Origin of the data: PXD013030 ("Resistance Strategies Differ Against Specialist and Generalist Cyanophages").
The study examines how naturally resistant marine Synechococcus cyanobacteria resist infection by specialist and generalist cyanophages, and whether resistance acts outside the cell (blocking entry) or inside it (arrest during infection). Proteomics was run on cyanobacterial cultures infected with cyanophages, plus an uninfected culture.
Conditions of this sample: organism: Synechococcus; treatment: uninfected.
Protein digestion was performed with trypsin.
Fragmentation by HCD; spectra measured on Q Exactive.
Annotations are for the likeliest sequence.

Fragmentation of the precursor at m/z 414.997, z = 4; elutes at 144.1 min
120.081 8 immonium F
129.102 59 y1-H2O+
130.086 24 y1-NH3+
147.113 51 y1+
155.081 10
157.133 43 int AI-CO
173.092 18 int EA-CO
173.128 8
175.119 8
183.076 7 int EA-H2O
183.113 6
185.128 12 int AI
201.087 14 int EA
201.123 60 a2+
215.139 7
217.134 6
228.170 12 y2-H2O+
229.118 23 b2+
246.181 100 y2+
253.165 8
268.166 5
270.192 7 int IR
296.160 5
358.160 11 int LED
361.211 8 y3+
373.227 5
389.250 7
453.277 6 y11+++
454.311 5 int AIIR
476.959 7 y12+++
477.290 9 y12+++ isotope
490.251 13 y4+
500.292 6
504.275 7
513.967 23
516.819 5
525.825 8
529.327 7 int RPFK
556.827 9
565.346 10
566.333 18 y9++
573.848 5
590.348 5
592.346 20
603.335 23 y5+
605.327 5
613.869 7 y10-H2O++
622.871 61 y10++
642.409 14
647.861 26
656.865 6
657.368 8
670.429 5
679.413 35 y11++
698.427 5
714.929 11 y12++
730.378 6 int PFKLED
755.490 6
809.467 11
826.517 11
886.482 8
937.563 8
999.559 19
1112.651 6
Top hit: VEAIIRPFKLEDVK - 0.99
Modified residues: none
Molecular formula: C77H129N19O21
Calculated monoisotopic mass: 1655.9610 Da
Bonds covered: 9 of 13
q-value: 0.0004
Observed mass: 1655.959 Da
Residues whose order the peaks leave open: V1-E2, R6-K9